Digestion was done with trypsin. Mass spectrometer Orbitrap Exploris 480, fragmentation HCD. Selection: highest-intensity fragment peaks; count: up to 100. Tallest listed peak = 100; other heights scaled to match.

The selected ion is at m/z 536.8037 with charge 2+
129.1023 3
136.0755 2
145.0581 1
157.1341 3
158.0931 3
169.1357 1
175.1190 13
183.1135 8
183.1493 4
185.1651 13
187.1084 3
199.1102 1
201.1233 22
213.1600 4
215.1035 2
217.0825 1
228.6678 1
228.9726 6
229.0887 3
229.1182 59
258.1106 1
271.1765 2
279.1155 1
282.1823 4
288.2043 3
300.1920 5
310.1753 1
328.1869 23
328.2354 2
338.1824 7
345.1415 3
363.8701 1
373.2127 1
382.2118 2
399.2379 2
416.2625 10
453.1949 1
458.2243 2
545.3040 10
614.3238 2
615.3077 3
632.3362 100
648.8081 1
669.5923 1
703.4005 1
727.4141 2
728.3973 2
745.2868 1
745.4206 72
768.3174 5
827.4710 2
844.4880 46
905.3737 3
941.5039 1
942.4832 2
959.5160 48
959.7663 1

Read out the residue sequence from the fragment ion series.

The 2+ precursor ion, m/z 536.8037, has neutral mass 1071.593 Da.

Here is the y series, read from the C-terminus and starting from water plus a proton (19.018):
y1 175.1190: +156.1012 = R
y2 288.2043: +113.0853 = L/I
y3 416.2625: +128.0582 = Q
y4 545.3040: +129.0415 = E
y5 632.3362: +87.0322 = S
y6 745.4206: +113.0844 = L/I
y7 844.4880: +99.0674 = V
y8 959.5160: +115.0280 = D
Whole peptide (MH+) minus the last y ion: 113.08 = L/I

Series: b; read from: N-terminus; start: a proton (1.007):
b2 229.1182: +228.1109 = a gap that may be D + L/I, or E + V, or M + P (this step gives no order)
b3 328.1869: +99.0687 = V

For the matched peptide, IDVISEQLR, the calculated mass is 1071.592 Da. The ladders do not distinguish L from I.

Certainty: confident
Peak assignments: 175.1190 is y1; 288.2043 is y2; 416.2625 is y3; 545.3040 is y4; 632.3362 is y5; 745.4206 is y6; 373.2127 is y6 2+; 844.4880 is y7; 959.5160 is y8; 229.1182 is b2; 328.1869 is b3; 158.0931 is y1-NH3; 271.1765 is y2-NH3; 399.2379 is y3-NH3; 614.3238 is y5-H2O; 615.3077 is y5-NH3; 727.4141 is y6-H2O; 728.3973 is y6-NH3; 941.5039 is y8-H2O; 942.4832 is y8-NH3; 310.1753 is b3-H2O; 201.1233 is a2; 300.1920 is a3; 185.1651 is int(VI-CO); 187.1084 is int(DV-CO); 213.1600 is int(VI); 215.1035 is int(DV); 217.0825 is int(SE); 258.1106 is int(EQ); 345.1415 is int(SEQ); 458.2243 is int(ISEQ)